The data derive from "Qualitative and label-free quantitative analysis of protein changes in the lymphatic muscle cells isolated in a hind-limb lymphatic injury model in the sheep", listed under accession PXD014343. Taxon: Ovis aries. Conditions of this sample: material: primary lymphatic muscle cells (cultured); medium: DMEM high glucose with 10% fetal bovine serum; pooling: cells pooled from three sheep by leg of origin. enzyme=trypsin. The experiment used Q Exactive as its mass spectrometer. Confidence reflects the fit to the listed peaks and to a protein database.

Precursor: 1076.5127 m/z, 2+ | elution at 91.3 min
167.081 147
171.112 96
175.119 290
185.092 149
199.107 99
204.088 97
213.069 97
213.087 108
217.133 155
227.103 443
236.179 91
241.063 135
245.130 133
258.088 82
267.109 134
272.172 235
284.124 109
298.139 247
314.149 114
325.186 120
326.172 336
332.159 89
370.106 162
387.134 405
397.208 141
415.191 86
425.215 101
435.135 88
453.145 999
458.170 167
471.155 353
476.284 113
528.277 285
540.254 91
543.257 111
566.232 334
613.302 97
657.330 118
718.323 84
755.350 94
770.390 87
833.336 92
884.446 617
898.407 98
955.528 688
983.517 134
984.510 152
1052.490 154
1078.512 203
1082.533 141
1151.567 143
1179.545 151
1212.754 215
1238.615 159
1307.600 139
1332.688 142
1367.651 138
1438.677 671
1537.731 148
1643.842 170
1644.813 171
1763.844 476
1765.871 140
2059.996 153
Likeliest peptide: GSPFPEVAESVQQELESYR
Confidence: 0.99
Modified residues: none
Elemental formula: C94H142N24O34
Monoisotopic mass: 2151.0120 Da
Precursor mass error: -0.5 ppm
Explained intensity: 18%
Bond coverage: 9 of 18
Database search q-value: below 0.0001
Fragment ions:
175.119: y1
425.215: y3
1052.490: y8
1151.567: y9
1238.615: y10
1367.651: y11
1438.677: y12
1537.731: y13
1763.844: y15